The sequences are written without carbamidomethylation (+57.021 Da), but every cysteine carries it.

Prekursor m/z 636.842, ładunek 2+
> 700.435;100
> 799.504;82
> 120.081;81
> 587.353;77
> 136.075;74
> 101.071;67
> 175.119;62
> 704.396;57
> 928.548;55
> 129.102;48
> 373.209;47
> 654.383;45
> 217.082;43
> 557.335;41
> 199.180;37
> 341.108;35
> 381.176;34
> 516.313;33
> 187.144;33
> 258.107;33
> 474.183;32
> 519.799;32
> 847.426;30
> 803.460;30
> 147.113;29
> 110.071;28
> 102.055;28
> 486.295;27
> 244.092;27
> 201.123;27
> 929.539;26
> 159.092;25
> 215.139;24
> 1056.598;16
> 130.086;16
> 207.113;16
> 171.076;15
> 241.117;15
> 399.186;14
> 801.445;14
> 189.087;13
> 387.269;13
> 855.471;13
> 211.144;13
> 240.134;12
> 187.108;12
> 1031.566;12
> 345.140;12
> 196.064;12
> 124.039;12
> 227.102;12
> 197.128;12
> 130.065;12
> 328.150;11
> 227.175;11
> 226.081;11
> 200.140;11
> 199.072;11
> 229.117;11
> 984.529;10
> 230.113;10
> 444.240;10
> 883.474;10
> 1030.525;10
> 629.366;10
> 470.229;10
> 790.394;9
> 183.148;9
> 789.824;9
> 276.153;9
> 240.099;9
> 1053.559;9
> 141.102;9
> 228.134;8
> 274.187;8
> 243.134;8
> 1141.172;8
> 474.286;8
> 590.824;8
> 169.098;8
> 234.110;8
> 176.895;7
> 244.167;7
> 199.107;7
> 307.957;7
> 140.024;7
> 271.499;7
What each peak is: 175.12 y1 +R, 274.19 y2 +V, 387.27 y3 +L, 516.31 y4 +E, 587.35 y5 +A, 700.44 y6 +L, 799.50 y7 +V, 928.55 y8 +E, 1056.60 y9 +Q, 217.08 b2 +TD, 345.14 b3 +Q, 474.18 b4 +E, 519.80 y9-H2O++, 199.07 b2-H2O, 189.09 a2, 101.07 Q immonium, 102.06 E immonium
Peptide matches:
1) TDQEVLAELVR, probability 0.99
Modifications: none
Chemical formula: C54H93N15O20
Theoretical neutral mass: 1271.6721 Da
Matched intensity: 34%
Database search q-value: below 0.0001
Observed mass: 1271.669 Da

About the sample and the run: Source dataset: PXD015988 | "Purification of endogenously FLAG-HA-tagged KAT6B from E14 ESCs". Species sampled: Mus musculus. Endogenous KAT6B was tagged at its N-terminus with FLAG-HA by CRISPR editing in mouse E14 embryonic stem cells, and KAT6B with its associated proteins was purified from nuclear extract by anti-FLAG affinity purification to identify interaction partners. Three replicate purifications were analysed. Sample conditions: strain: E14 embryonic stem cells; material: nuclear extract; genotype: endogenous N-terminal FLAG-HA-tagged Kat6b; treatment: FLAG affinity purification, bait KAT6B; extract: anti-FLAG pull-down eluate, in-gel trypsin digest. Proteins were digested with trypsin. The spectra come from Orbitrap Fusion Lumos, and fragmentation was by HCD.